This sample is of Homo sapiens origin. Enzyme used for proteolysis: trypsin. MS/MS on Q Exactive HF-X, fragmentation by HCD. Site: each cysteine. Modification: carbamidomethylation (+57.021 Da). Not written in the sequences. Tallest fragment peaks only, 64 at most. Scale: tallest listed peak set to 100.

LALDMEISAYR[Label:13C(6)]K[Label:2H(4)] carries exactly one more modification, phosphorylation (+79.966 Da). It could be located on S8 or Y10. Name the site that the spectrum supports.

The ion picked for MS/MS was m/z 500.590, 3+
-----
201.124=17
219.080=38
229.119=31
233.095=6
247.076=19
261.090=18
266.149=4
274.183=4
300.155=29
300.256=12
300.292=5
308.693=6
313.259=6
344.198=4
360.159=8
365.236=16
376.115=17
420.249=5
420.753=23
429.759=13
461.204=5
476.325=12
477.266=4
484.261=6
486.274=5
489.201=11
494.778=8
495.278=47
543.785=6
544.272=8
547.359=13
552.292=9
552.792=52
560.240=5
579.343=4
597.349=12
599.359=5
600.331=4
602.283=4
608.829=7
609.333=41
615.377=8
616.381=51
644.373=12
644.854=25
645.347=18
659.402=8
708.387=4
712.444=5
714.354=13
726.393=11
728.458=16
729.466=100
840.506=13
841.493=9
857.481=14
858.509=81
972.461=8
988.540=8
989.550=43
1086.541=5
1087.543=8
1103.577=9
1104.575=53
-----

Position of the modification: S8. Written out: LALDMEIS[Phospho]AYR[Label:13C(6)]K[Label:2H(4)]. The fragment evidence, y4^2 at 274.183, y3 at 476.325 and y4 at 547.359, agrees with S8 but not with Y10.

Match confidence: 0.99
Fragment annotation:
- 729.466: y6-H3PO4
- 858.509: y7-H3PO4
- 1104.575: y9-H3PO4
- 552.792: y9-H3PO4^2
- 616.381: y5-H3PO4
- 495.278: y8-H3PO4^2
- 989.550: y8-H3PO4
- 609.333: y10-H3PO4^2
- 219.080: int(DM-CO)
- 229.119: int(LD)
- 300.155: int(ALD)
- 644.854: y11-H3PO4^2
- 247.076: int(DM)
- 261.090: int(ME)
- 201.124: int(LD-CO)
- 376.115: int(DME)
- 365.236: y6-H3PO4^2
- 429.759: y7-H3PO4^2
- 547.359: y4
- 714.354: y5
- 476.325: y3
- 489.201: int(LDME)
- 360.159: int(LDM)
- 1087.543: y8
- 544.272: b5
- 233.095: int(ME-CO)
- 308.693: y5-H3PO4^2
- 313.259: y2
- 274.183: y4^2